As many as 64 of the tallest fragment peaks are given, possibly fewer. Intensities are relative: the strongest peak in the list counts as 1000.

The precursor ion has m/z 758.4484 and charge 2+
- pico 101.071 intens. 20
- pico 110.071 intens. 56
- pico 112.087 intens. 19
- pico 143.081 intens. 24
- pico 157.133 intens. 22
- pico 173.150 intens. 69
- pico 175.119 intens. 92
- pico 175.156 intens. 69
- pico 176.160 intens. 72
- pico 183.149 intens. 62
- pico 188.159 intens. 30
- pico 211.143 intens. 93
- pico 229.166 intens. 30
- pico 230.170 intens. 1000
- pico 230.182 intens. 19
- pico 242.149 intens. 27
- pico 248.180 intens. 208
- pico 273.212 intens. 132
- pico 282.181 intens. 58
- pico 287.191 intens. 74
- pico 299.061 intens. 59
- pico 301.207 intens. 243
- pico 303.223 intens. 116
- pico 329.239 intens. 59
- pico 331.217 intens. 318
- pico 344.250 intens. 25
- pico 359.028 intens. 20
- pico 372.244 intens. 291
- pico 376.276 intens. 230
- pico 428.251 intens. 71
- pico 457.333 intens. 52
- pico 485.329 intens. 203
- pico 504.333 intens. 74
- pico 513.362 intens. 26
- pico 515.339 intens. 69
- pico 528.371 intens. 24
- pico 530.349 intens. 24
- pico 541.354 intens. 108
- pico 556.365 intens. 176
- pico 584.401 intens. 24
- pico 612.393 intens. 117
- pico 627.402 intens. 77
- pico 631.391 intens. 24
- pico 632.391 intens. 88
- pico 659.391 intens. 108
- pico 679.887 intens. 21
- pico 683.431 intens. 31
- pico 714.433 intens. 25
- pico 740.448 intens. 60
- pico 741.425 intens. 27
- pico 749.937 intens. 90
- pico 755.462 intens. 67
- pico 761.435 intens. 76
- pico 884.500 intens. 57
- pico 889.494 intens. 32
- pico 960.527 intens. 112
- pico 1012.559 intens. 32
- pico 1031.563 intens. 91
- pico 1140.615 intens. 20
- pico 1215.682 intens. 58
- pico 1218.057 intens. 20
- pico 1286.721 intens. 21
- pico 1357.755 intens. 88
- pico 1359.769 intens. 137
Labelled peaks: 376.28 -> y1 | 504.33 -> y2 | 632.39 -> y3 | 761.44 -> y4 | 889.49 -> y5 | 960.53 -> y6 | 1031.56 -> y7 | 1215.68 -> y9 | 301.21 -> b1 | 372.24 -> b2 | 485.33 -> b3 | 556.37 -> b4 | 627.40 -> b5 | 755.46 -> b6 | 884.50 -> b7 | 1012.56 -> b8 | 1140.62 -> b9 | 273.21 -> a1 | 344.25 -> a2 | 457.33 -> a3 | 528.37 -> a4 | 749.94 -> precursor-NH3^2 | 101.07 -> imm Q | 230.17 -> cleaved tag
Leading candidate: [TMT6plex]-AALAAQEQQK[TMT6plex]
How sure: very high
Modifications: a TMT 6/10/11-plex tag on the N-terminus and a TMT 6/10/11-plex tag on K10 | Calculated monoisotopic mass: 1514.8822 Da | Error: +0.0 ppm | Bond coverage: 9 of 9 | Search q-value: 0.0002 | From protein: Leucine-rich repeat-containing protein 59 (lrrc59, I3JMK7) | Position in protein: 207-216 | Species: Oreochromis niloticus | Measured neutral mass: 1514.882 Da

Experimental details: Organism of origin: Oreochromis niloticus niloticus. Tissue lysis in urea/SDS, reduction, alkylation, trypsin digestion, TMT labelling, pooling, high-pH reversed-phase fractionation, then nanoLC C18 with Q Exactive MS/MS (m/z 350-1300). Recorded for this sample: fraction: 10. Peptides were generated by digestion with trypsin. Acquisition: HCD on Q Exactive.